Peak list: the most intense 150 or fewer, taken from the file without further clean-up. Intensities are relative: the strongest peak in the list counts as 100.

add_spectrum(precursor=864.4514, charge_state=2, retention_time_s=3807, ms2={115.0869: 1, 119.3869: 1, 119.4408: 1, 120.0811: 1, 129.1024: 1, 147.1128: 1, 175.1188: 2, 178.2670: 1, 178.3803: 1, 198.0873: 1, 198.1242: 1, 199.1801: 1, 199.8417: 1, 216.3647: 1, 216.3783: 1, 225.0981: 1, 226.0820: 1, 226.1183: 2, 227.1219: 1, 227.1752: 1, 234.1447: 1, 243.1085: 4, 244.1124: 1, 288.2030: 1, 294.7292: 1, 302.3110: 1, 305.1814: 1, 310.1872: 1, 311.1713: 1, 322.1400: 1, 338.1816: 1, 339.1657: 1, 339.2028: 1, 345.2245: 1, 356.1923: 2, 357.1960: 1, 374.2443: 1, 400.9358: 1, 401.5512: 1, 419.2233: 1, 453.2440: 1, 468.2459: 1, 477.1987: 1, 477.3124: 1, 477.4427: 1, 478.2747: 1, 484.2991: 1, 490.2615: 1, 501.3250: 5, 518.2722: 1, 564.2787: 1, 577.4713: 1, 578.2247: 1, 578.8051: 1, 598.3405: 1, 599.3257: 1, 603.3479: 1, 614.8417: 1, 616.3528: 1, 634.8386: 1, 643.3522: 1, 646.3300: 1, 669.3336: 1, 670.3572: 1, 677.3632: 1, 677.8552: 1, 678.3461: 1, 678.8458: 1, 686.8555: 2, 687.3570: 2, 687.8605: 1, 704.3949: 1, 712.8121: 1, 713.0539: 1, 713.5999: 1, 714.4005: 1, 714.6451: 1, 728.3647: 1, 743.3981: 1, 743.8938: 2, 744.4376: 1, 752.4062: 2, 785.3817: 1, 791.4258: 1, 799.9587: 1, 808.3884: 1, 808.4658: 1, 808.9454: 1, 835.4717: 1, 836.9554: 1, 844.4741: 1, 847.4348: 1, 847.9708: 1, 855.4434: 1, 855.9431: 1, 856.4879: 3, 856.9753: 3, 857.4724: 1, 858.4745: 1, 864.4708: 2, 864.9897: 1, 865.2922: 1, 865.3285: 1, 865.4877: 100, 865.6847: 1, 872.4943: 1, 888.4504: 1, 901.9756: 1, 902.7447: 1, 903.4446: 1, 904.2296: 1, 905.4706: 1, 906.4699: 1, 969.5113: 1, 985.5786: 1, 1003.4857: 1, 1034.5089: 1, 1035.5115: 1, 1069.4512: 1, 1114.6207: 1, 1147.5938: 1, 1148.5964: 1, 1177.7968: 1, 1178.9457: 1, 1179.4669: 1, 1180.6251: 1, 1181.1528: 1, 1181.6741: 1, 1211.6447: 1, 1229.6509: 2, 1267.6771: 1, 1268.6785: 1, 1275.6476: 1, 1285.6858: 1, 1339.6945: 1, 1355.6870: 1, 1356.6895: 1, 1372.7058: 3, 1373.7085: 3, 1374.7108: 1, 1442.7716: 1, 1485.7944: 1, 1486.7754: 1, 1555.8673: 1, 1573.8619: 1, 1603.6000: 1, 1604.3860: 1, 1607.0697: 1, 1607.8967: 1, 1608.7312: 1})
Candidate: QNLPQLENSTIANASK
Posterior probability: 99%
Not ruled out: -
Elemental formula: C72H122N22O27; Calculated monoisotopic mass: 1726.8850 Da; Backbone bonds with an ion: 14 of 15; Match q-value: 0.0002; Residues whose order the peaks leave open: Q1-N2
What each peak is:
y1-H2O 129.1024
y1 147.1128
internal PQ-CO 198.1242
b2-H2O 225.0981
b2-NH3 226.0820
internal PQ 226.1183
internal PQ isotope 227.1219
y2 234.1447
b2 243.1085
b2 isotope 244.1124
y3 305.1814
b3-H2O 338.1816
b3-NH3 339.1657
internal LPQ 339.2028
b3 356.1923
b3 isotope 357.1960
y4 419.2233
b4 453.2440
internal PQLE 468.2459
y5 490.2615
b5-NH3 564.2787
y6 603.3479
b6-NH3 677.3632
y13-H2O++ 677.8552
y13-NH3++ 678.3461
y13-NH3++ isotope 678.8458
y13++ 686.8555
y13++ isotope 687.3570
y13++ 2nd isotope 687.8605
y7 704.3949
y14++ 743.3981
y8 791.4258
parent-H2O++ 855.4434
parent-NH3++ 855.9431
y9 905.4706
y9 isotope 906.4699
y10 1034.5089
y10 isotope 1035.5115
y11 1147.5938
y11 isotope 1148.5964
y12 1275.6476
y13-NH3 1355.6870
y13-NH3 isotope 1356.6895
y13 1372.7058
y13 isotope 1373.7085
y13 2nd isotope 1374.7108
y14 1485.7944

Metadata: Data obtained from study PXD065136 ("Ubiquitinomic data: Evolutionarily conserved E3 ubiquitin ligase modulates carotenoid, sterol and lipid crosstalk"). Species: Phaffia rhodozyma. Experimental condition: strain: CBS 6938; material: cells; time: 12 h culture; extract: K-ε-GG ubiquitin remnant peptide enrichment. Proteins were proteolysed with trypsin. Fragmentation was carried out by HCD, with Q Exactive HF-X as the instrument.